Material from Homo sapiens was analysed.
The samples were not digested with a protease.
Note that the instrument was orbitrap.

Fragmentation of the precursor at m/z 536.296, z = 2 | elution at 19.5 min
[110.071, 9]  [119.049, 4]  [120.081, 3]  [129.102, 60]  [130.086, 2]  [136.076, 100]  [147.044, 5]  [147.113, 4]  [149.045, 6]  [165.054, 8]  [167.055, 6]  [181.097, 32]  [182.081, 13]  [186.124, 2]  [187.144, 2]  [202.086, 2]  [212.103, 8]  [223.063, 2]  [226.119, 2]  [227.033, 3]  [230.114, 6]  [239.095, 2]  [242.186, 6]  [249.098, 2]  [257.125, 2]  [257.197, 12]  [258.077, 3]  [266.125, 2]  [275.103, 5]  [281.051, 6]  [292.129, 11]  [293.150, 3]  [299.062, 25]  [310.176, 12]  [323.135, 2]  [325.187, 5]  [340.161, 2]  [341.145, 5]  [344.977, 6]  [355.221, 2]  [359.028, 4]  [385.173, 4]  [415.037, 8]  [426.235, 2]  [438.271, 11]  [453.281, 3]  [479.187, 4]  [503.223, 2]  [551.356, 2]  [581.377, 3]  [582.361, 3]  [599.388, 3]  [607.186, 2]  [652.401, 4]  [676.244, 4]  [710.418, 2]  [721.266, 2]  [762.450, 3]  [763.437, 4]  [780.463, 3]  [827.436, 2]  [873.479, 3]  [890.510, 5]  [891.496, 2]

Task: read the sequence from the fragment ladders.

The precursor, m/z 536.296 with charge state 2+, has neutral mass 1070.577 Da.

y series, C-terminal end first, starting from the mass of water plus a proton (19.018):
y1 182.081: +163.063 = Y
y2 310.176: +128.095 = K
y3 438.271: +128.095 = K
y4 551.356: +113.085 = L/I
y5 652.401: +101.045 = T
y6 780.463: +128.062 = Q
Last y -> MH+ (whole peptide): 291.12 = maybe Q + Y; order not shown

The b series is read from the N-terminus and starts from a proton (1.007):
b2 292.129: +291.122 = maybe Q + Y; order not shown
b? 890.510: +598.381 = a stretch that the mass alone does not identify
Gap between the last b ion and the whole peptide (MH+, less water): 163.06 = Y

The steps fix [291.122 Da]QTLKKY, where a mass stands for residues that they leave open. Leu and Ile weigh the same, so both are written L.

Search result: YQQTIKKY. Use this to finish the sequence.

YQ weighs 291.122, for the gap of 291.122.
Calculated mass 1070.576 Da; observed 1070.577 Da.

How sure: secure
Fragment assignments: 182.081: y1; 310.176: y2; 438.271: y3; 551.356: y4; 652.401: y5; 780.463: y6; 292.129: b2; 890.510: b7; 293.150: y2-NH3; 762.450: y6-H2O; 763.437: y6-NH3; 891.496: y7-NH3; 275.103: b2-NH3; 503.223: b4-H2O; 873.479: b7-NH3; 136.076: imm Y